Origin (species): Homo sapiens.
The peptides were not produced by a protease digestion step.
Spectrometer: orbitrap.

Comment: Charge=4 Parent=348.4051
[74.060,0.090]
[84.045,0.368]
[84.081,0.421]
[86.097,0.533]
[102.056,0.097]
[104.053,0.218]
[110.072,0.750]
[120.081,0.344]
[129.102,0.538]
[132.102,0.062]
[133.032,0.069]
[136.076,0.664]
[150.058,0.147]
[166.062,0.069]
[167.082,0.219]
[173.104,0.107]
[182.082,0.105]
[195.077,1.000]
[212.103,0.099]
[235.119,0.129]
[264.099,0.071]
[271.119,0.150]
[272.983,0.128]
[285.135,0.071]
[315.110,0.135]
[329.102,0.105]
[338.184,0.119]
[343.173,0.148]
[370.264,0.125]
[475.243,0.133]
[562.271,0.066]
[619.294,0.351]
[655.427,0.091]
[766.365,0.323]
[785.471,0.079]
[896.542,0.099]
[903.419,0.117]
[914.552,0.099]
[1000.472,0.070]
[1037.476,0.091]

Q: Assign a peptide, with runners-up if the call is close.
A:
1. EM[Oxidation]NPHFGSHRY | 99%

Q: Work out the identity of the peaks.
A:
mz,ion
84.045,imm E-H2O
102.056,a1
104.053,imm M
110.072,imm H
120.081,imm F
136.076,imm Y
182.082,y1
338.184,y2
475.243,y3
562.271,y4
619.294,y5
766.365,y6
903.419,y7
1000.472,y8

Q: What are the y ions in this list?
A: y1, y2, y3, y4, y5, y6, y7 and y8.

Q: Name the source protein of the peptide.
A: ATP-dependent RNA helicase A (DHX9, Q08211), residues 671 to 681.